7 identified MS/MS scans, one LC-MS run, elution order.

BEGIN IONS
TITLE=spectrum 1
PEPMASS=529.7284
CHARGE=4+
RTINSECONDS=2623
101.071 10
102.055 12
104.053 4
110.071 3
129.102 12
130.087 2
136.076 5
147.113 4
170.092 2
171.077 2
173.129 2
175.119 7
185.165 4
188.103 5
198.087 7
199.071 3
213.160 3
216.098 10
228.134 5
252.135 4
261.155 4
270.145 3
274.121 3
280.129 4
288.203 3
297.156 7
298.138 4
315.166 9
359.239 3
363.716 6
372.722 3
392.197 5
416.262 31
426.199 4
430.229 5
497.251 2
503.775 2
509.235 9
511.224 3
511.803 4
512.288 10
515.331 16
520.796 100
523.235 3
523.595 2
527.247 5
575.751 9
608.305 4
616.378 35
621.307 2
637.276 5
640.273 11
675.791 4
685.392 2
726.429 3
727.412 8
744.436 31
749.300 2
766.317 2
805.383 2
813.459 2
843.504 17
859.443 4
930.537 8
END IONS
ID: LC(+57.02)ASHHVSEEEAENMMNK - 90%
Mods: carbamidomethylation on C2; Mass error: +1.2 ppm; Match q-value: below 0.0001; Organism: Bacteroides intestinalis; Measured neutral mass: 2114.884 Da; Residues whose order the peaks leave open: L1-C2, A3-V7
Annotation:
102.055  imm E
104.053  imm M
110.071  imm H
129.102  y_1-H2O
130.087  y_1-NH3
147.113  y_1
261.155  y_2
274.121  b_2
298.138  b_8+++
392.197  y_3
511.224  b_9++
523.235  y_4
575.751  b_10++
637.276  y_5
640.273  b_11++
675.791  b_12++
749.300  y_6-NH3
766.317  y_6
805.383  b_7
Probably mixed in: QSVQTVGAIR, 2+, precursor 529.80. Ions: y_1 175.119, b_2 216.098, y_2 288.203, b_3 315.166, y_3 359.239, y_4 416.262, y_5 515.331, y_6 616.378, y_7 744.436, y_8 843.504, y_9 930.537

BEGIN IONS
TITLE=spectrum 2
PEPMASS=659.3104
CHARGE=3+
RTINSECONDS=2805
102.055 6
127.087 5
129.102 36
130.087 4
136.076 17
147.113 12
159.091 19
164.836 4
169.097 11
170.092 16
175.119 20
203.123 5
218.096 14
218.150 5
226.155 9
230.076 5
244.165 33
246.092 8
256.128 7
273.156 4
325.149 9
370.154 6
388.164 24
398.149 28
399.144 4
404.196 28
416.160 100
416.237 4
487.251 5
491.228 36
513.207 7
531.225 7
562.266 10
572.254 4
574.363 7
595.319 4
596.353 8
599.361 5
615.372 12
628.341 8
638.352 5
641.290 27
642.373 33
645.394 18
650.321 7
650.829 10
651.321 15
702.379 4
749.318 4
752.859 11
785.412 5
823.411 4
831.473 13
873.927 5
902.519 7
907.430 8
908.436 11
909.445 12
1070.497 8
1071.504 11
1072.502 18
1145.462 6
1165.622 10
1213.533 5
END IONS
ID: NDNKPC(+57.02)SEEAWADLKAK - 90%
Mods: carbamidomethylation on C6; Mass error: -0.6 ppm; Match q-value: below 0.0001; Measured neutral mass: 1974.909 Da; Residues whose order the peaks leave open: N1-D2, N3-K4, P5-E9, D13-K15
Annotation:
102.055  imm E
129.102  y_1-H2O
130.087  y_1-NH3
147.113  y_1
159.091  imm W
218.150  y_2
230.076  b_2
416.237  y_7++
574.363  y_5
645.394  y_6
752.859  y_13++
831.473  y_7
873.927  y_15++
902.519  y_8
1145.462  b_10

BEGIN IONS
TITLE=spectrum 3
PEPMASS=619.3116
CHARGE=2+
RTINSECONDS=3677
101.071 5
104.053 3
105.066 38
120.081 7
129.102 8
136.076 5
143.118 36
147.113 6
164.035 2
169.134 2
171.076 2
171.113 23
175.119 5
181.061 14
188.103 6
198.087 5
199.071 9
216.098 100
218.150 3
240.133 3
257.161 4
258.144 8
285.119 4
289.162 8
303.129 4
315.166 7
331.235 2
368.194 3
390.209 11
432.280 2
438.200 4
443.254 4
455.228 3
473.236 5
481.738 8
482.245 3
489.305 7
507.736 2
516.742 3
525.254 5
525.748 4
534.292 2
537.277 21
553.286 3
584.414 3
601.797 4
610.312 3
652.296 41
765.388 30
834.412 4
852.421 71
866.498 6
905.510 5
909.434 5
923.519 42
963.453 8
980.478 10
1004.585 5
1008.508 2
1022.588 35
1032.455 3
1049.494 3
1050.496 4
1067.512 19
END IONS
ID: GLSQSIDFTGGR - 99%
Mods: none; Mass error: -1.0 ppm; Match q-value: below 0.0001; Measured neutral mass: 1236.609 Da; Residues whose order the peaks leave open: G1-L2, I6-D7
Annotation:
101.071  imm Q
120.081  imm F
143.118  a_2
171.113  b_2
175.119  y_1
240.133  b_3-H2O
258.144  b_3
285.119  internal SQS-H2O
289.162  y_3
303.129  internal SQS
368.194  b_4-H2O
390.209  y_4
455.228  b_5-H2O
473.236  b_5
481.738  y_9-H2O++
525.254  y_10-H2O++
525.748  y_10-NH3++
537.277  y_5
610.312  p-H2O++
765.388  y_7
834.412  y_8-H2O
852.421  y_8
963.453  y_9-NH3
980.478  y_9
1049.494  y_10-H2O
1050.496  y_10-H2O isotope
1067.512  y_10
Probably mixed in: SQVGTLYGTLAK, 2+, precursor 619.34. Ions: y_1 147.113, b_2 216.098, y_2 218.150, b_3 315.166, y_3 331.235, y_4 432.280, y_5 489.305, y_8 866.498, y_9 923.519, y_10 1022.588

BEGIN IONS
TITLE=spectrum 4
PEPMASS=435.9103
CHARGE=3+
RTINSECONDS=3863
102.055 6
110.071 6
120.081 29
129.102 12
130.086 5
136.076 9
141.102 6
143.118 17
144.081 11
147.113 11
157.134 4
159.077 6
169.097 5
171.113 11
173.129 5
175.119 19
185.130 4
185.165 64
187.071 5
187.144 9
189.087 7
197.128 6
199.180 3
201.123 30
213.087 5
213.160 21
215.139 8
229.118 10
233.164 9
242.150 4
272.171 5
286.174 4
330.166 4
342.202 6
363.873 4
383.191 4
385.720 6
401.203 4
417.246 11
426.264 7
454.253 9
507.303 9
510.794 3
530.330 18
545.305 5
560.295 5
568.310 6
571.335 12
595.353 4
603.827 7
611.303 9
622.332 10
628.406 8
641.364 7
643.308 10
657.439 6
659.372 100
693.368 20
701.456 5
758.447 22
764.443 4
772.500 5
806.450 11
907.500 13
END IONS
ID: VADITLADFGRK - 99%
Mods: none; Mass error: +0.2 ppm; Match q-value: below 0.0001; Measured neutral mass: 1304.709 Da; Residues whose order the peaks leave open: F9-R11
Annotation:
120.081  imm F
129.102  y_1-H2O
130.086  y_1-NH3
143.118  a_2
147.113  y_1
171.113  b_2
286.174  internal TLA
330.166  internal DIT
401.203  internal ADIT
454.253  y_8++
507.303  y_4
510.794  y_9++
568.310  y_10++
603.827  y_11++
622.332  y_5
693.368  y_6
806.450  y_7
907.500  y_8
Probably mixed in: LVEIIER, 2+, precursor 436.27. Ions: y_1 175.119, b_2 213.160, b_3 342.202, y_3 417.246, y_4 530.330, y_5 659.372

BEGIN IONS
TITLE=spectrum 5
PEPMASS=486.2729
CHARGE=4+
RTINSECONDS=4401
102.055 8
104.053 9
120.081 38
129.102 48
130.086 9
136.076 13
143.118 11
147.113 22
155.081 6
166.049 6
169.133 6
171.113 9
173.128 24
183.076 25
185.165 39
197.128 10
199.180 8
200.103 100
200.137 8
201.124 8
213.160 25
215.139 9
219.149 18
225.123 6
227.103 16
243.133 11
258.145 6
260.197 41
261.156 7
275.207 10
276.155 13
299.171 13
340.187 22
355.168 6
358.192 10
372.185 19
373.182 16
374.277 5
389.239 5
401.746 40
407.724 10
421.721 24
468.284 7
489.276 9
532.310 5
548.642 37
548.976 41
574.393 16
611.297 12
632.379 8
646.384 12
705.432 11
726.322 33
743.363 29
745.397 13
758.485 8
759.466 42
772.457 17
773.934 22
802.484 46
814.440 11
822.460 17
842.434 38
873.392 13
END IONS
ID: AQVPGFRPGMVPMSLVKK - 99%
Mods: none; Mass error: -3.5 ppm; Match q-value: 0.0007; Measured neutral mass: 1941.062 Da; Residues whose order the peaks leave open: A1-Q2, G5-V11, S14-L15
Annotation:
104.053  imm M
120.081  imm F
129.102  y_1-H2O
130.086  y_1-NH3
147.113  y_1
183.076  b_2-NH3
200.103  b_2
275.207  y_2
299.171  b_3
374.277  y_3
401.746  y_7++
548.642  y_15+++
548.976  y_15+++ isotope
574.393  y_5
705.432  y_6
773.934  y_14++
802.484  y_7
822.460  y_15++

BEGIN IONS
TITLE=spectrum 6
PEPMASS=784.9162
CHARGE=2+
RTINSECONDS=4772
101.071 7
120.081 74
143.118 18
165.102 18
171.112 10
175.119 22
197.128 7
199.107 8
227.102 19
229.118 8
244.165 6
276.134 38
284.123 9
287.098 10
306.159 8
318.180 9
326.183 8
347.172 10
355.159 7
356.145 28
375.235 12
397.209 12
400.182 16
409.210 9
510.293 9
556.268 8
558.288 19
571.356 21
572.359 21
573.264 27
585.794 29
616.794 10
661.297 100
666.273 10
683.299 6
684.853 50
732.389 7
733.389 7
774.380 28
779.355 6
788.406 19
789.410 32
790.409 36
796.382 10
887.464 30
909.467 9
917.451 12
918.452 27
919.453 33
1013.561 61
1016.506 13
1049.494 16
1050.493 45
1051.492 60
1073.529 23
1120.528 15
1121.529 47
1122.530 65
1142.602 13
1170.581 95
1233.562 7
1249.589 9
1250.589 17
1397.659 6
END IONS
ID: LSPEEPESLLIEGR - 90%
Mods: none; Mass error: +5.4 ppm; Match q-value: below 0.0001; Measured neutral mass: 1567.818 Da; Residues whose order the peaks leave open: L1-S2, P3-E4, P6-G13
Annotation:
175.119  y_1
409.210  b_4-H2O
684.853  y_12++
1013.561  y_9
1142.602  y_10
Probably mixed in: LDGNPGELIPEEMR, 2+, precursor 785.38. Ions: b_2 229.118, y_2 306.159, b_4 400.182, y_5 661.297, b_7 683.299, y_6 774.380, b_8 796.382, y_7 887.464, b_9 909.467, y_8 1016.506, y_9 1073.529, y_10 1170.581

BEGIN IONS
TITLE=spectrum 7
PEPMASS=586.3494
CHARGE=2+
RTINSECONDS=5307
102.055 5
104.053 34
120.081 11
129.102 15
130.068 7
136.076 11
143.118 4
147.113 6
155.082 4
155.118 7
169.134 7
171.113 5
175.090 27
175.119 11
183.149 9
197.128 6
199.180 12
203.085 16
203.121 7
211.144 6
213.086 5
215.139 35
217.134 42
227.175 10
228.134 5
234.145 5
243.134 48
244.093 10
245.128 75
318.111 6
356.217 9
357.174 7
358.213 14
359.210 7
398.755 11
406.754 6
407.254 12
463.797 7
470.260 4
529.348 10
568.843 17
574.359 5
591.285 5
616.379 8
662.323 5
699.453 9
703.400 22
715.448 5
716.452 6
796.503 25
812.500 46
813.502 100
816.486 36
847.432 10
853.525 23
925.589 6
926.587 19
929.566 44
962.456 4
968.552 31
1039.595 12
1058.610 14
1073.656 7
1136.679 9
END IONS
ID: IEIIENLLSK - 99%
Mods: none; Mass error: -1.5 ppm; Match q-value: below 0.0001; Measured neutral mass: 1170.684 Da; Residues whose order the peaks leave open: N6-L8
Annotation:
102.055  imm E
129.102  y_1-H2O
147.113  y_1
215.139  a_2
234.145  y_2
243.134  b_2
356.217  b_3
357.174  internal IEN
470.260  internal IIEN
574.359  y_5
703.400  y_6
816.486  y_7
929.566  y_8
1058.610  y_9
Probably mixed in: MADGPLGGLLAR, 2+, precursor 585.82. Ions: y_1 175.119, b_2 203.085, b_3 318.111, y_5 529.348, y_7 699.453, y_8 796.503, y_9 853.525, y_10 968.552, y_11 1039.595

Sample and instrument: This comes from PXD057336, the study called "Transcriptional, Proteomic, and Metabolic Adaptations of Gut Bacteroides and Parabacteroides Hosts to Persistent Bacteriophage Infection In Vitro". Digestion was done with trypsin. Instrument: Orbitrap Exploris 480 (fragmentation by HCD).